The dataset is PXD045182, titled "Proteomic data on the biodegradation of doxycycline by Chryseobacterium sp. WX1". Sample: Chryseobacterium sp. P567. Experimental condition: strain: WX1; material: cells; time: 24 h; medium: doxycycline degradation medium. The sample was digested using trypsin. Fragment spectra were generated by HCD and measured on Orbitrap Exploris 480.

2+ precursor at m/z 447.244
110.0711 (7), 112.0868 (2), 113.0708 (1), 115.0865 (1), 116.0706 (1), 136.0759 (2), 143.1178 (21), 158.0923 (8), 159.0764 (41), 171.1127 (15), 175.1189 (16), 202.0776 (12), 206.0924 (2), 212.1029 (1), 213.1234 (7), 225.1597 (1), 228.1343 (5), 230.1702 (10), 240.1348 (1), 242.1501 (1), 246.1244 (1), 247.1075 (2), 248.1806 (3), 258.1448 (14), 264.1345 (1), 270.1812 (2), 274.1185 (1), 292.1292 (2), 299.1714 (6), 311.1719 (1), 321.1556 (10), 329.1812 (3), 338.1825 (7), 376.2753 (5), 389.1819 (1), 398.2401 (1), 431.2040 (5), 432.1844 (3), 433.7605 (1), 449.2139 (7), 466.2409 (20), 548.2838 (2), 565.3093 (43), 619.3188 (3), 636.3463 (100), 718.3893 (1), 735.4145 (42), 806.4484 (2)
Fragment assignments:
y1: 175.1189
y2: 338.1825
y3: 466.2409
y4: 565.3093
y5: 636.3463
y6: 735.4145
y7: 806.4484
b2: 159.0764
b3: 258.1448
b4: 329.1812
y1-NH3: 158.0923
y2-NH3: 321.1556
y3-NH3: 449.2139
y4-NH3: 548.2838
y5-NH3: 619.3188
y6-NH3: 718.3893
b3-H2O: 240.1348
b4-H2O: 311.1719
AV-CO internal: 143.1178
AV internal: 171.1127
VQ internal: 228.1343
AVA internal: 242.1501
QY-CO internal: 264.1345
VAV internal: 270.1812
QY internal: 292.1292
AVQ internal: 299.1714
VAVQ internal: 398.2401
imm(R-NH3): 112.0868
imm(Y): 136.0759
Candidate peptides:
1. SAVAVQYR - 0.99
Share of listed intensity explained: 85% | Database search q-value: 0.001 | Order not shown by the fragments: none